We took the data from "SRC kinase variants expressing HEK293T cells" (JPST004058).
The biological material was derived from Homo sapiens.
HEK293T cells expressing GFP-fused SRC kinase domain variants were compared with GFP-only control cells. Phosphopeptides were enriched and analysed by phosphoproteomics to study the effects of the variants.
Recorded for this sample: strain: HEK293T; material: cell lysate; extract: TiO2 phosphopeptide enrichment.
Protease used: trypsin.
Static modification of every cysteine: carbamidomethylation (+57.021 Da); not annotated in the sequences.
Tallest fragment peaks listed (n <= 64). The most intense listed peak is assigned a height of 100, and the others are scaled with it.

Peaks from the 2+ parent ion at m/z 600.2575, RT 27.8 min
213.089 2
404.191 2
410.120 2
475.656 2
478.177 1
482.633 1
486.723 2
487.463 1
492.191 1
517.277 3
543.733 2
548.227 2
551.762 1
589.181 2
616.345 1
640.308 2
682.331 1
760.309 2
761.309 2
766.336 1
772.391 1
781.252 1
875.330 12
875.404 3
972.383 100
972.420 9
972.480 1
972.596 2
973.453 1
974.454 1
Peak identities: 404.191: y3 +NDR | 517.277: y4 +L | 760.309: y5 +Y(ph) | 875.330: y6 +D | 972.383: y7 +P | 478.177: y7-NH3++ | 213.089: PD internal
Leading candidate: NIPDY(ph)LNDR
Match confidence: confident
Mods: phosphorylation on Y5
Precursor error: -1.3 ppm
Matched intensity: 75%
Cleavages seen: 5 of 8
Protein match: Germinal-center associated nuclear protein (MCM3AP, O60318)
Species: Homo sapiens